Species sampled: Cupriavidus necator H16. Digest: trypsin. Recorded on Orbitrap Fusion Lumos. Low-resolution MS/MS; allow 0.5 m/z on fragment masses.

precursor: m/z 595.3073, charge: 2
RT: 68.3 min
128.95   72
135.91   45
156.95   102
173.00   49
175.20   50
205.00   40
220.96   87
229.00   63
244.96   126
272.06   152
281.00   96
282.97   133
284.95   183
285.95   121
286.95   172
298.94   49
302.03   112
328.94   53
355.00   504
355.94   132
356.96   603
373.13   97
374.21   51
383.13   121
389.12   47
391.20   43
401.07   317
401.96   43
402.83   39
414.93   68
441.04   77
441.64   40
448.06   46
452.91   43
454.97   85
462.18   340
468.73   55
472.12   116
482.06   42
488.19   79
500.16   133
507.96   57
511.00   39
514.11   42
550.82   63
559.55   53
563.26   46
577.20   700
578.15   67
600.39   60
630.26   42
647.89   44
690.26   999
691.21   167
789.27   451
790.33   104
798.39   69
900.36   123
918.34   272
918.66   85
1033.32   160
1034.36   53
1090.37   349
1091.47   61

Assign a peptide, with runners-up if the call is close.
VGDEVLDTSVR
ID confidence: 0.99
Next best: none

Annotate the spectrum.
128.95 [a_2], 156.95 [b_2], 272.06 [b_3], 373.13 [a_4], 383.13 [b_4-18], 401.07 [b_4], 401.96 [b_4 isotope], 462.18 [y_4], 472.12 [a_5], 482.06 [b_5-18], 500.16 [b_5], 577.20 [y_5], 578.15 [y_5 isotope], 690.26 [y_6], 691.21 [y_6 isotope], 789.27 [y_7], 790.33 [y_7 isotope], 900.36 [y_8-18], 918.34 [y_8], 1033.32 [y_9], 1034.36 [y_9 isotope], 1090.37 [y_10], 1091.47 [y_10 isotope]

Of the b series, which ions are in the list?
b2, b3, b4 and b5.